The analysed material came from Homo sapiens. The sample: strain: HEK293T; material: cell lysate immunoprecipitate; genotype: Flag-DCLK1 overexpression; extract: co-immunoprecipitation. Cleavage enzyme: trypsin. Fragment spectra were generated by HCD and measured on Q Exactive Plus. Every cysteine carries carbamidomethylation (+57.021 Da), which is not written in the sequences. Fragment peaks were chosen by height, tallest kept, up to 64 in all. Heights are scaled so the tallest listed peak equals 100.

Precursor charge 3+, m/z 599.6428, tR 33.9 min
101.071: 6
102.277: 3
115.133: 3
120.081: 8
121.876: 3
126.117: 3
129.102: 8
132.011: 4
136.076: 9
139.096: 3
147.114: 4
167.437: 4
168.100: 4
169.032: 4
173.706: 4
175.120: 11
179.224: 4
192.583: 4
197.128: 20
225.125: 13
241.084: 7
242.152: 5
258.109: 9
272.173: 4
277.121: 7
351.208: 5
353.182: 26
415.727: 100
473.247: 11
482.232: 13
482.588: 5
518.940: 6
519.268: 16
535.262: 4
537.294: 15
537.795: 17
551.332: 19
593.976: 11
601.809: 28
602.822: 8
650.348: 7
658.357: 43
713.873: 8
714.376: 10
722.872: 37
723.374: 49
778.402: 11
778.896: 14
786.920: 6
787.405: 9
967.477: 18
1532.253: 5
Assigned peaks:
mz,ion
175.120,y(1) +R
351.208,y(5)^2
415.727,y(6)^2 +E
473.247,y(7)^2 +D
537.294,y(8)^2 +K
601.809,y(9)^2 +E
658.357,y(10)^2 +L
722.872,y(11)^2 +E
786.920,y(12)^2 +Q
225.125,b(2) +[-17.0265]-QL
353.182,b(3) +Q
482.232,b(4) +E
967.477,b(8)
713.873,y(11)-18^2
714.376,y(11)-17^2
778.402,y(12)-17^2
197.128,a(2)
593.976,precursor-17^3
242.152,int. LQ
258.109,int. QE
101.071,immonium Q
537.795,y(8)^2 13C
723.374,y(11)^2 13C
Best candidate: [-17.0265]-QLQELEKDEREQLR (confident)
Mods: cyclisation to pyroglutamate on the N-terminus
Precursor error: +0.1 ppm
Matched intensity: 72%
Bonds covered: 9 of 13
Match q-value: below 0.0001
Source protein: E3 ubiquitin-protein ligase TRIM21 (TRIM21, P19474)
Protein positions: 196-209
Neutral mass: 1795.907 Da
Residues whose order the peaks leave open: Q1-L2, R10-L13